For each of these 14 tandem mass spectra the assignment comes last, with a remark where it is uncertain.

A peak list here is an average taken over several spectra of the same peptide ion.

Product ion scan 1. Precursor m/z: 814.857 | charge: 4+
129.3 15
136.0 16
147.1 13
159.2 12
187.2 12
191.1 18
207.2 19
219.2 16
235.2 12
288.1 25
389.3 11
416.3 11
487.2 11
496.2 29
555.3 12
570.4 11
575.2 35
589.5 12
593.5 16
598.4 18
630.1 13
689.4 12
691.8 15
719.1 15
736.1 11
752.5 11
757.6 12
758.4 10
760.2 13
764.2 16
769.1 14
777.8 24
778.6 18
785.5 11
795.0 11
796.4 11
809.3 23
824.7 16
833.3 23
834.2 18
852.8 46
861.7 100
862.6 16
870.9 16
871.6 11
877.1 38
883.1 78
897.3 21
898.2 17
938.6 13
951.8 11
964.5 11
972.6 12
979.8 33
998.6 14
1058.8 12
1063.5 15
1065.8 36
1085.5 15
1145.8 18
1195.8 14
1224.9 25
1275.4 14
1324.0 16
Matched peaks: y1 = 147.1, a2 = 191.1, b2 = 219.2, b3-H2O = 288.1, y3 = 389.3, y5 = 589.5, y12++ or y18+++ = 691.8, y20+++ = 764.2, y7-NH3 = 796.4, b8 = 809.3, b17-H2O++ = 871.6, y24+++ = 883.1, y17++ = 979.8, y9 = 998.6, y19++ = 1065.8, y10 = 1085.5, y20++ = 1145.8, y22++ = 1224.9, y23++ = 1275.4, y24++ = 1324.0
Matches: {"FASFGTPTGTC[Carbamidomethyl]GDFQQGDC[Carbamidomethyl]HSANSHTVLEK": "confident"}

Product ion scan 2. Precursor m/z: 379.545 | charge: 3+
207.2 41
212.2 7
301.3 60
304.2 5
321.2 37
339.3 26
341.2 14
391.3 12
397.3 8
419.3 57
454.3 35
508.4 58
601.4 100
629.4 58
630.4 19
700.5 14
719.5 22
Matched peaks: b3 = 419.3, y4 = 508.4, b5 = 629.4, b5 isotope = 630.4
Matches: {"FDRPLVAYR": "probable"}

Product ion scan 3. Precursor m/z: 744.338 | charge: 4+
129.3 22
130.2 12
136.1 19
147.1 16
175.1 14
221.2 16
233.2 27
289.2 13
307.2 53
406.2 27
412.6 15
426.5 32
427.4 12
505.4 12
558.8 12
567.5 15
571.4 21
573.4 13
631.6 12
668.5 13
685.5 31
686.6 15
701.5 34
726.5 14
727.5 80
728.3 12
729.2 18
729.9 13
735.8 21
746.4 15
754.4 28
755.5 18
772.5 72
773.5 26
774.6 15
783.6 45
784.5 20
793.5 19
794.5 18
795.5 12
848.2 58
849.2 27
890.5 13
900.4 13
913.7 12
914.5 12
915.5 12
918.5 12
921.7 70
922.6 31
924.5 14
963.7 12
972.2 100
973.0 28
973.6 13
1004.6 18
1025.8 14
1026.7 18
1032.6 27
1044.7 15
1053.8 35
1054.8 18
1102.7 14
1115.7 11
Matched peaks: Imm-Y = 136.1, y1 = 147.1, y2-H2O = 289.2, y2 = 307.2, y3 = 406.2, y4 = 505.4, b10++ = 567.5, b5 = 571.4, b6 = 685.5, b6 isotope = 686.6, b7-H2O = 754.4, b7 = 772.5, b7 isotope = 773.5, y12++ = 783.6, y6 = 793.5, y13++ = 848.2, b15++ = 913.7, y14++ = 921.7, y7 = 924.5, y15++ = 972.2, a9 = 1004.6, b9 = 1032.6, y16-H2O++ = 1044.7, y16++ = 1053.8, b10-H2O = 1115.7
Matches: {"GDRIENSPYTFEMREPQMC[Carbamidomethyl]QVVC[Carbamidomethyl]K": "confident"}

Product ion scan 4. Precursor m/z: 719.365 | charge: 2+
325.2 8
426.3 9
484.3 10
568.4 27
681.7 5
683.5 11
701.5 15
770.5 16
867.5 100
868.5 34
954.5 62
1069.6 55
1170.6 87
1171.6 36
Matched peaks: b5 = 484.3, y6 = 568.4, y7 = 683.5, y8 = 770.5, y9 = 867.5, y9 isotope = 868.5, y10 = 954.5, y11 = 1069.6, y12 = 1170.6, y12 isotope = 1171.6
Matches: {"GPITDSPSDAVPGPK": "confident"}

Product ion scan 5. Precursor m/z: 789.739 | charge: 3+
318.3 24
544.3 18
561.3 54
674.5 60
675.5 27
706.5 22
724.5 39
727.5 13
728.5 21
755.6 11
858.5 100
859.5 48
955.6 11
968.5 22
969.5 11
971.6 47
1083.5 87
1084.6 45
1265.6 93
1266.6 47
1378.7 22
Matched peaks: y3 = 318.3, y5-NH3 = 544.3, y5 = 561.3, y6 = 674.5, y6 isotope = 675.5, b7-H2O = 706.5, b7 = 724.5, y7-H2O = 727.5, y7-NH3 = 728.5, b14++ = 755.6, y8 = 858.5, y8 isotope = 859.5, b9 = 968.5, b9 isotope = 969.5, y9 = 971.6, b10 = 1083.5, b10 isotope = 1084.6, b12-H2O = 1265.6, b12-H2O isotope = 1266.6, b13-H2O = 1378.7
Matches: {"HVSEASLEDDLSLIIALNENGK": "probable"}

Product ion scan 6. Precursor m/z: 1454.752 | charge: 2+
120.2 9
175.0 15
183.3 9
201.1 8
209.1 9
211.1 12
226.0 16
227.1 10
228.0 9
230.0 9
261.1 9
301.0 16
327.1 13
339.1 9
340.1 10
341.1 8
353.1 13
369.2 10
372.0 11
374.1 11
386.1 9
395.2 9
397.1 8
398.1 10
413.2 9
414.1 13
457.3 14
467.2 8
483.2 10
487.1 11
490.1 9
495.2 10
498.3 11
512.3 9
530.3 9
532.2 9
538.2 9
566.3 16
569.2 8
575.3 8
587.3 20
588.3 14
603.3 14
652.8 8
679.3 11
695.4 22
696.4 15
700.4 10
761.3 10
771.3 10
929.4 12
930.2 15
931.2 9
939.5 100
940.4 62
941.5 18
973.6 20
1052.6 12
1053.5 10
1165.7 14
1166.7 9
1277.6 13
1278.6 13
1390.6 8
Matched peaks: b3 = 230.0, y2 = 261.1, b4 = 301.0, y3 = 374.1, a5 = 386.1, b5 = 414.1, b6-H2O = 467.2, y5-H2O = 512.3, y5 = 530.3, y6 = 587.3, b8-H2O = 679.3, y7 = 700.4, y8 = 771.3, y10 = 939.5, y10 isotope = 940.4, y11 = 1052.6, y11 isotope = 1053.5, y12 = 1165.7, y12 isotope = 1166.7
Matches: {"GGDAIAPDSLLTEEC[Carbamidomethyl]DVLIPAALGGVINK": "probable"}
Protein: Glutamate dehydrogenase (GDH1, Q43260) | Protein positions: 268-296

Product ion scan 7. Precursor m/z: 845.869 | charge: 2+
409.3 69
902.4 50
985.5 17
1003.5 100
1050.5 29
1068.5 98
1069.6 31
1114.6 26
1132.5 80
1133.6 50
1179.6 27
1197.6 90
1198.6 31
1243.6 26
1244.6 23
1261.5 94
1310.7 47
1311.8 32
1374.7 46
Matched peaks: y8 = 902.4, y9-H2O = 985.5, y9 = 1003.5, y10-H2O = 1114.6, y10 = 1132.5, y10 isotope = 1133.6, y11-H2O = 1243.6, y11-H2O isotope = 1244.6, y11 = 1261.5, y12 = 1374.7
Matches: {"GMQLEETM[Oxidation]TSAEGYK": "probable"}

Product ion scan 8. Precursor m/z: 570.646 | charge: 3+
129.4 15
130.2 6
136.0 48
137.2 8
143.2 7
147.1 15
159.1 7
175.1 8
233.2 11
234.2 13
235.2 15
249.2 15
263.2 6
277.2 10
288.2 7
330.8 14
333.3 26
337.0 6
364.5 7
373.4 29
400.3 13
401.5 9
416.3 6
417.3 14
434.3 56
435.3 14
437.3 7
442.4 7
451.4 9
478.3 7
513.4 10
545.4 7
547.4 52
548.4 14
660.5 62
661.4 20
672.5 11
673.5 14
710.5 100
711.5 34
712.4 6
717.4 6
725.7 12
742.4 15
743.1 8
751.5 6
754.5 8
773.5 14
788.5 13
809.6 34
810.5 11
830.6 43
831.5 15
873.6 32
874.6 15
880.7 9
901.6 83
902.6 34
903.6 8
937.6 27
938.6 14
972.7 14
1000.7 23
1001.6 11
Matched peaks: Imm-Y = 136.0, y1 = 147.1, a2 = 233.2, b5++ = 330.8, y3 = 333.3, b3-NH3 = 400.3, b3 = 417.3, y4 = 434.3, y4 isotope = 435.3, b8-H2O++ = 442.4, b8++ = 451.4, b4 = 545.4, y5 = 547.4, y5 isotope = 548.4, b5 = 660.5, b5 isotope = 661.4, y6 = 710.5, y6 isotope = 711.5, y13++ = 725.7, b6 = 773.5, y7 = 809.6, y7 isotope = 810.5, b7 = 830.6, b7 isotope = 831.5, y8 = 880.7, b8 = 901.6, b8 isotope = 902.6, y9 = 937.6, y9 isotope = 938.6, b9 = 1000.7, b9 isotope = 1001.6
Matches: {"FIRQDLGAVYLTGEK": "confident"}

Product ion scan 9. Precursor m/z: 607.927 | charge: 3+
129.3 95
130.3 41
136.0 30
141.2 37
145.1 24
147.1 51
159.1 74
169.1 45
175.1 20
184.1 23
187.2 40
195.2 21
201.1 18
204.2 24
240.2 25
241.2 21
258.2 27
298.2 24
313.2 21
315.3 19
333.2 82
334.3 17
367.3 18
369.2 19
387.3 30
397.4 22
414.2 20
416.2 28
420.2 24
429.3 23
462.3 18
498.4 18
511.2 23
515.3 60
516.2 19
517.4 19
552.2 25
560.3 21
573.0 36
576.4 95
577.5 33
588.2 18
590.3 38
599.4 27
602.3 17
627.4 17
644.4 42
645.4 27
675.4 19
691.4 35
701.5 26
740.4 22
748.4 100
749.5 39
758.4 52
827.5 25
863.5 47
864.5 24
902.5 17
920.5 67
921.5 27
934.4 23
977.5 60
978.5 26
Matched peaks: y1 = 147.1, Imm-W = 159.1, b2-H2O = 240.2, b2 or b5++ = 258.2, y2-H2O = 315.3, y2 = 333.2, b3 = 387.3, b9-H2O++ = 414.2, b5 = 515.3, b5 isotope = 516.2, y4 = 576.4, y4 isotope = 577.5, p-H2O+++ = 602.3, b6 = 644.4, y5 = 691.4, b7 = 701.5, b8-H2O = 740.4, y6 = 748.4, y6 isotope = 749.5, b8 = 758.4, y7 = 863.5, y7 isotope = 864.5, b10 = 902.5, y8 = 920.5, y8 isotope = 921.5, y9 = 977.5, y9 isotope = 978.5
Matches: {"KEEGAEGGSGGDGDGWWK": "confident"}

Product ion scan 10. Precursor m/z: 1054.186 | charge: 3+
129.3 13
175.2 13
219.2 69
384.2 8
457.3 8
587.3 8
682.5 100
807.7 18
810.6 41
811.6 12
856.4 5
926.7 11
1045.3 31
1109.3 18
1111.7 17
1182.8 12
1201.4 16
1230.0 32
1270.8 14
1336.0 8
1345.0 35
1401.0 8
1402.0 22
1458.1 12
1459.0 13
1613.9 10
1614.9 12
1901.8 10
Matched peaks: y1 = 175.2, a2 = 219.2, y6 = 682.5, y15++ = 807.7, y7 = 810.6, y7 isotope = 811.6, b20-H2O++ = 1045.3, y10 = 1111.7, y11 = 1182.8, y22++ = 1201.4, y23++ = 1230.0, y25-H2O++ or y25-NH3++ = 1336.0, y25++ = 1345.0, y26++ = 1401.0, y27++ = 1458.1, y15 = 1613.9, y15 isotope = 1614.9
Matches: {"FVIIDDGWQSVATDTNESAGEDKPPLLSR": "probable"}

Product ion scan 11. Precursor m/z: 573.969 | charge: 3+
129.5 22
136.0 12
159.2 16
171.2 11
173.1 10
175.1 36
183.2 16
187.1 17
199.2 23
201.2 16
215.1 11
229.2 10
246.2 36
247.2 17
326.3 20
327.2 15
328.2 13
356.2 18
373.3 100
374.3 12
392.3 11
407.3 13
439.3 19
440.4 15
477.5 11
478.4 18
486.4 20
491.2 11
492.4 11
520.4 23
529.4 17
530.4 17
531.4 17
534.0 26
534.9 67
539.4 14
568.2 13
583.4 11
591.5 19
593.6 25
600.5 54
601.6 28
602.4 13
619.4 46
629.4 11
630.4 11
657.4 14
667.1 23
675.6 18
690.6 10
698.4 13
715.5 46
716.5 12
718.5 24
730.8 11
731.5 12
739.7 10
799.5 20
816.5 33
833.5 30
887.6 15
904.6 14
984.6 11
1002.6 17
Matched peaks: y1 = 175.1, y3 = 373.3, y3 isotope = 374.3, b3 = 407.3, y4 = 486.4, a4 = 492.4, b4 = 520.4, p-H2O+++ = 568.2, y5-NH3 = 583.4, a5 = 591.5, y5 = 600.5, y5 isotope = 601.6, b5 = 619.4, y12++ = 657.4, y6-NH3 = 698.4, y6 = 715.5, y6 isotope = 716.5, b6 = 718.5, y7-NH3 = 799.5, y7 = 816.5, b7 = 833.5, y8 = 887.6, b8 = 904.6, y9 = 1002.6
Matches: {"KYDIVVDATDNLPTR": "confident"}

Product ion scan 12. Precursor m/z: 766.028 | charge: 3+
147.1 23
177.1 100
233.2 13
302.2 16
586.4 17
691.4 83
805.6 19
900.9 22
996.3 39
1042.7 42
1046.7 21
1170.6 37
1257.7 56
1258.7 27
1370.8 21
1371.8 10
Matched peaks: y1 = 147.1, a2 = 177.1, y6 = 691.4, y17-H2O++ = 900.9, y19++ = 996.3, y9 = 1042.7, y20++ = 1046.7, y11 = 1170.6, y12 = 1257.7, y12 isotope = 1258.7, y13 = 1370.8, y13 isotope = 1371.8
Matches: {"GFTATEM[Oxidation]ATLSGAHTIGQAQC[Carbamidomethyl]K": "probable"}

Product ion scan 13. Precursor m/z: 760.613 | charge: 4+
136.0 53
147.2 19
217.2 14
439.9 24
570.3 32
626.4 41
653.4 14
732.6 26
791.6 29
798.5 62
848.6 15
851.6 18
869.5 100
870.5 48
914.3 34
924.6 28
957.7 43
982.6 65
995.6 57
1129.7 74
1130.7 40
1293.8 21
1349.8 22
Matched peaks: Imm-Y = 136.0, y1 = 147.2, b5 = 570.3, y6 = 626.4, y14++ = 732.6, y8 = 798.5, y9-H2O = 851.6, y9 = 869.5, y9 isotope = 870.5, y17++ = 914.3, b9 = 924.6, y18++ = 957.7, y10 = 982.6, b10 = 995.6, y11 = 1129.7, y11 isotope = 1130.7, y13 = 1349.8
Matches: {"FEGHVGPVTAMSFSENGYFLATAAHDGVK": "probable"}

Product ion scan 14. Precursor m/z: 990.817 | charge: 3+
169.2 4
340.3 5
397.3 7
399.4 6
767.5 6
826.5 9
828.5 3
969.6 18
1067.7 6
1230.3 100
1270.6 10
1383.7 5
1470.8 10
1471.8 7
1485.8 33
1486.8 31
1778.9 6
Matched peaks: b4-NH3 = 397.3, y8 = 826.5, y12 = 1270.6, y13 = 1383.7, y14 = 1470.8, y14 isotope = 1471.8, y17 = 1778.9
Matches: {"IGDQVPADGILINGHSLSIDESSMTGESK": "possible"}

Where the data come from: The sample material stems from Zea mays. Fragmentation: HCD. The fragment scans are low resolution (about ±0.5 m/z).